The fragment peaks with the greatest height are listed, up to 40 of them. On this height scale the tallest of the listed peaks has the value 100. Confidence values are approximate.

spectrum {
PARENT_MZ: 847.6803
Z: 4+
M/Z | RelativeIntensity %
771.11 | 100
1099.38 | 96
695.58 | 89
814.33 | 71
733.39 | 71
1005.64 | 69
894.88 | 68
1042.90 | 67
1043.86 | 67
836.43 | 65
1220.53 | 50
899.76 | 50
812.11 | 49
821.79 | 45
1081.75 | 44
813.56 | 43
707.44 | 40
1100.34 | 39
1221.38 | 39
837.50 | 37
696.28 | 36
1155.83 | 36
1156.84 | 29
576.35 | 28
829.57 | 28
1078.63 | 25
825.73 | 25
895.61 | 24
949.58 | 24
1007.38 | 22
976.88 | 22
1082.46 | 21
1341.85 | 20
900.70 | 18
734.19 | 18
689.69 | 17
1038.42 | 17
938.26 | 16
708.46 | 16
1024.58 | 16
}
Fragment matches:
576.35: y5
695.58: b19^3
707.44: y6
708.46: y6+i
733.39: b20^3
771.11: b13^2 or b21^3
836.43: y7
837.50: y7+i
894.88: b24^3
895.61: a8
899.76: b16^2
938.26: b25^3
949.58: y8
1007.38: b18^2
1042.90: b19^2
1078.63: y9
1099.38: b20^2
1155.83: b21^2
1220.53: b22^2
Top candidate: (+57.02)-IVKPNGEKPDEFESGISQALLELEMNSDLK
Chance of being right: 15%
Alternative assignments: IVKPNGE(+57.02)KPDEFESGISQALLELEMNSDLK, probability 5%; IVKPNGEKPD(+57.02)EFESGISQALLELEMNSDLK, probability 5%

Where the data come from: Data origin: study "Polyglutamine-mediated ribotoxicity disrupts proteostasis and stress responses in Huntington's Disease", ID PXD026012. Species listed for the study: Homo sapiens and Mus musculus. Conditions of this sample: method: CID, ion trap MS/MS peak list (MaxQuant). Digestion protease: trypsin. Expect fragment mass errors of up to 0.5 m/z.